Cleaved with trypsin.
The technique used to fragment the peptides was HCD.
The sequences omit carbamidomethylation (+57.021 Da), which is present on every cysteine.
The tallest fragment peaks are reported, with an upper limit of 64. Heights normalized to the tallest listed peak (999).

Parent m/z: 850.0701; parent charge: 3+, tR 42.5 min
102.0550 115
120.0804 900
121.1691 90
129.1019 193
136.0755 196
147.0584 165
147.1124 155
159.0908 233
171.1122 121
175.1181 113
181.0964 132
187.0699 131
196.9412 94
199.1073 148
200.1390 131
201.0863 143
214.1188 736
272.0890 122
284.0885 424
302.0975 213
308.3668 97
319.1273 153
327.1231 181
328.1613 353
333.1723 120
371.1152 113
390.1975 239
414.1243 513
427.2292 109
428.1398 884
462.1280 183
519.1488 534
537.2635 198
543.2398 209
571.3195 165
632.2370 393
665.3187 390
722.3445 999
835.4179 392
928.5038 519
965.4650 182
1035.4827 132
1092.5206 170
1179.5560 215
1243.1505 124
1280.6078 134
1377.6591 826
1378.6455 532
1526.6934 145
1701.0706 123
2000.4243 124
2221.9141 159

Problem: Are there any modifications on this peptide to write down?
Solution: Yes, specifically acetylation on the N-terminus.

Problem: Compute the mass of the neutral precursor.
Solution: 2547.188 Da, from (m/z − 1.00728) × 3.

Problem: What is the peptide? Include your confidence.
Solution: (+42.01)-GSDCGIVNVNIPTSGAEIGGAFGGEK [99%]

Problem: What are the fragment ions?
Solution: 722.3445 -> y8; 120.0804 -> immonium F; 1377.6591 -> y15; 214.1188 -> int. VN; 519.1488 -> b5; 284.0885 -> b3-H2O; 632.2370 -> b6; 835.4179 -> y9; 665.3187 -> y7; 328.1613 -> int. NVN; 390.1975 -> y4; 1179.5560 -> y13; 302.0975 -> b3; 543.2398 -> int. PTSGAE; 537.2635 -> y5; 129.1019 -> y1-H2O; 462.1280 -> b4; 1092.5206 -> y12; 147.1124 -> y1; 199.1073 -> int. PT; 201.0863 -> int. AE; 1280.6078 -> y14; 181.0964 -> int. PT-H2O; 187.0699 -> b2; 171.1122 -> int. GI; 333.1723 -> y3; 102.0550 -> immonium E; 427.2292 -> int. VNVN

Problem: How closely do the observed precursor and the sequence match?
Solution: Calculated m/z 850.0710 implies an error of -1.0 ppm.

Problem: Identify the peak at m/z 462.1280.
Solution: The peak at m/z 462.1280 is the ion b4, which here means the first 4 residues (GSDC), charge 1+.

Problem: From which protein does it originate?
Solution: Alpha-aminoadipic semialdehyde dehydrogenase (ALDH7A1, P49419), residues 475 to 500.